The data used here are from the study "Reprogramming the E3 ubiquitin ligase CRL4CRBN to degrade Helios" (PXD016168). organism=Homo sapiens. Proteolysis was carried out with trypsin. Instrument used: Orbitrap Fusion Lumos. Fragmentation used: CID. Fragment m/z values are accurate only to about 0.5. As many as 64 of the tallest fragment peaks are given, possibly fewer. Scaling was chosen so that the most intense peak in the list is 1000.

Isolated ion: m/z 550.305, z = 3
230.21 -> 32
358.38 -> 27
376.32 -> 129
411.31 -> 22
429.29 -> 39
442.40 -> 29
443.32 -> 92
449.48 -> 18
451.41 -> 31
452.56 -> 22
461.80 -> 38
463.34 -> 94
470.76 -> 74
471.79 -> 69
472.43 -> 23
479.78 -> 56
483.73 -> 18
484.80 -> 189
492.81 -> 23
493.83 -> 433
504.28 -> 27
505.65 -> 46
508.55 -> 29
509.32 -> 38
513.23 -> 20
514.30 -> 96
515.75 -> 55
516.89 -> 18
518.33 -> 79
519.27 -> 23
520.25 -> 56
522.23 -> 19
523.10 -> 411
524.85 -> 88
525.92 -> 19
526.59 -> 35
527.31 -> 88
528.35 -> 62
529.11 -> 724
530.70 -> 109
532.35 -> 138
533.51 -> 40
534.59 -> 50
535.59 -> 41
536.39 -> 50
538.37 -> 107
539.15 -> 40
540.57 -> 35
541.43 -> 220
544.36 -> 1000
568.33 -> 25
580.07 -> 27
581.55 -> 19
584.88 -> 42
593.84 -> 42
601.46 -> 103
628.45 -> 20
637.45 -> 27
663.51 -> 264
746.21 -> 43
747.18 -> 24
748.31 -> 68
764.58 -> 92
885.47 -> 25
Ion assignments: 376.32 is y1; 463.34 is y2; 663.51 is y4; 764.58 is y5; 451.41 is y6^2; 524.85 is y7^2; 472.43 is b2; 601.46 is b3; 885.47 is b5; 443.32 is b5^2; 493.83 is b6^2; 593.84 is b8^2; 532.35 is y3-H2O; 484.80 is b6-H2O^2; 541.43 is b7-H2O^2; 544.36 is parent-H2O^3; 533.51 is y3-H2O M+1
Best candidate: [TMT6plex]-ELEM[Oxidation]HTISSK[TMT6plex] (99%)
Modified residues: a TMT 6/10/11-plex tag on the N-terminus, oxidation on M4 and a TMT 6/10/11-plex tag on K10 | Formula: C65[13C]8H123N15[15N]2O23S | Monoisotopic mass: 1647.8908 Da | Intensity explained: 50% | Neutral mass: 1647.893 Da